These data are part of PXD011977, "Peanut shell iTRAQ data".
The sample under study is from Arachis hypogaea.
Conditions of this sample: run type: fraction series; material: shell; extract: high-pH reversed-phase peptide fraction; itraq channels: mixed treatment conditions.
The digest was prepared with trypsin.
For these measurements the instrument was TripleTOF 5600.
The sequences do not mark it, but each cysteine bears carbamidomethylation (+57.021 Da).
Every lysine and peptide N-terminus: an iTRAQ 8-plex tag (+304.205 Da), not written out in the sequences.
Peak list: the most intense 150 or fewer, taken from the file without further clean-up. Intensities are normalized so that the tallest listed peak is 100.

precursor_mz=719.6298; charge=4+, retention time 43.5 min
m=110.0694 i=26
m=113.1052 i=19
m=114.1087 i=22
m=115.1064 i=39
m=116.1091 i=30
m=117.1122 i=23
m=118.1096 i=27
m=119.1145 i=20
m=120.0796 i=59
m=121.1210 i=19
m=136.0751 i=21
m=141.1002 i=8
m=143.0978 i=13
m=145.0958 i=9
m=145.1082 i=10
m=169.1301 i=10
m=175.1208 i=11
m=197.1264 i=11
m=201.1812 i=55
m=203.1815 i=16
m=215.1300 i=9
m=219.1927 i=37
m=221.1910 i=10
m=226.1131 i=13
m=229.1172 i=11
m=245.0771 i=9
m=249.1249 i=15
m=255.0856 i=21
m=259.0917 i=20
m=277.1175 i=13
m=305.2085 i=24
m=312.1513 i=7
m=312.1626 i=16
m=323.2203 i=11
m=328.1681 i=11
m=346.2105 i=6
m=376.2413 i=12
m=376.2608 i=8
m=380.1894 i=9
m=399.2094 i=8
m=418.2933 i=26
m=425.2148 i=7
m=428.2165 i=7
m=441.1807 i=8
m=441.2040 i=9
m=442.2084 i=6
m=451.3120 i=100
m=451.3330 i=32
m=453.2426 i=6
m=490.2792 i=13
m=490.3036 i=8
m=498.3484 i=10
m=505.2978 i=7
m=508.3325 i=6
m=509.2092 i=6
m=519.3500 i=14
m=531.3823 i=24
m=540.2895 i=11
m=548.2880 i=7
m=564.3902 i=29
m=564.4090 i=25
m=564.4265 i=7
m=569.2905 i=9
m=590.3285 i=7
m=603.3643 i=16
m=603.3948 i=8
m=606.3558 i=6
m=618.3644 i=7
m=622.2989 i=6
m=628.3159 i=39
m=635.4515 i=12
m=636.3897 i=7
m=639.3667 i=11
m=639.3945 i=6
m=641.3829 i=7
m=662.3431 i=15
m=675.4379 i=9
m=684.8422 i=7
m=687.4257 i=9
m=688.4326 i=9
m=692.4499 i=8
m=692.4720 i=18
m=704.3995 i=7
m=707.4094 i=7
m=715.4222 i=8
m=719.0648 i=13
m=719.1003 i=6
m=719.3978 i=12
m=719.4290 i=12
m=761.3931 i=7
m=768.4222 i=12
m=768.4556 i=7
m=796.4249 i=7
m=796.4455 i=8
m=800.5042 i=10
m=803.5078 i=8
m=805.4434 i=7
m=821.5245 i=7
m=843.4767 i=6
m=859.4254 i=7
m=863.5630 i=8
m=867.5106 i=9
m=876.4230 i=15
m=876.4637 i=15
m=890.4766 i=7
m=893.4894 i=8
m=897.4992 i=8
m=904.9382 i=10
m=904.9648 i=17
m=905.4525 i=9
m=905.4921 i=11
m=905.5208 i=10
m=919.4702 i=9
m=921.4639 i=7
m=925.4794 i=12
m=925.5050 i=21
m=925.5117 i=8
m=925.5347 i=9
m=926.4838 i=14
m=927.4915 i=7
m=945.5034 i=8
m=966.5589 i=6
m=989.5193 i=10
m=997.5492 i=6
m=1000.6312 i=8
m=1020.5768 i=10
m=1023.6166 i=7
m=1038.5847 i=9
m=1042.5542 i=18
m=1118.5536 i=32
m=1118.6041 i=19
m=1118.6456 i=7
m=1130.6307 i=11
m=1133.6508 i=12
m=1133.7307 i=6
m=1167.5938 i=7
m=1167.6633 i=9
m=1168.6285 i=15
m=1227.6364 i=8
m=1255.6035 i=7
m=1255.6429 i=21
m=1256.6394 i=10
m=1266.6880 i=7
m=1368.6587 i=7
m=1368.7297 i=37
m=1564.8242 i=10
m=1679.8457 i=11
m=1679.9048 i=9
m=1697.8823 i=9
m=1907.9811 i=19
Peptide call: NENVDLEHIPVDEVFEQLK
Match probability: 99%
Calculated monoisotopic mass: 2874.5225 Da
Precursor mass error: -11.2 ppm
Explained intensity: 31%
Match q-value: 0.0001
Observed mass: 2874.490 Da
Order taken from the database: N1-E2, V4-D5, P10-V11, F15-E16
Peak identities:
451.3120	y_1
564.4090	y_2
692.4499	y_3
548.2880	b_2
662.3431	b_3
876.4230	b_5
989.5193	b_6
1118.5536	b_7
1255.6429	b_8
628.3159	b_8^2+
1368.7297	b_9
1564.8242	b_11
1679.8457	b_12
904.9648	b_13^2+
1907.9811	b_14
675.4379	y_3-NH3
803.5078	y_4-H2O
590.3285	y_7-NH3^2+
859.4254	b_5-NH3
110.0694	imm(H)
113.1052	tag reporter
114.1087	tag reporter
115.1064	tag reporter
116.1091	tag reporter
117.1122	tag reporter
118.1096	tag reporter
119.1145	tag reporter
121.1210	tag reporter
1256.6394	b_8 iso1